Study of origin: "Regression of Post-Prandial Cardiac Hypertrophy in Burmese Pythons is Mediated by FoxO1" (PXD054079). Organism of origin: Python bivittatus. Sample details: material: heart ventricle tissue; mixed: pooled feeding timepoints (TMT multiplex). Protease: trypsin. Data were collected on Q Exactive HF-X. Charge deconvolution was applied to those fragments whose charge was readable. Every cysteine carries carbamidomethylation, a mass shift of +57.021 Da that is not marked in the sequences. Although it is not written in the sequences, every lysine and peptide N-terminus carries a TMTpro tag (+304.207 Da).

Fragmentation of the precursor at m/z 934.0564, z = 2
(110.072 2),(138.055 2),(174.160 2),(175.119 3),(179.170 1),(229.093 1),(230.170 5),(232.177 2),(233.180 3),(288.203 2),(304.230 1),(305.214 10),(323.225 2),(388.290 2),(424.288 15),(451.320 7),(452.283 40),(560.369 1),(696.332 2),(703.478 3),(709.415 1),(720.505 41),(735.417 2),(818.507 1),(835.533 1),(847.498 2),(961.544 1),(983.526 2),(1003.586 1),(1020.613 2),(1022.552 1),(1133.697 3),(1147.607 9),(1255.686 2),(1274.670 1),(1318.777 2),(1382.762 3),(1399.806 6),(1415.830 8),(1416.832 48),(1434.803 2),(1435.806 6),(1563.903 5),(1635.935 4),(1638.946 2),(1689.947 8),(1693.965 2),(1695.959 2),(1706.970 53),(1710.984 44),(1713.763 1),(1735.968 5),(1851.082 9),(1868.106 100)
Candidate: FPGQLNADLRK
Estimated probability: 99%
Alternatives: -
Modified residues: only the fixed ones | Chemical formula: C72[13C]14H141N19[15N]4O22 | Calculated monoisotopic mass: 1866.0973 Da | Share of listed intensity explained: 30% | Backbone bonds with an ion: 8 of 10 | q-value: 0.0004 | Measured neutral mass: 1866.098 Da | Residues whose order the peaks leave open: G3-Q4, L9-R10
Peak annotations:
720.505,y3
452.283,b1
424.288,a1
305.214,intact tag
1147.607,b8
1415.830,y10
451.320,y1
703.478,y3-NH3
1133.697,y7
1020.613,y6
1318.777,y9
847.498,b5
818.507,y4-NH3
1003.586,y6-NH3
835.533,y4
961.544,b6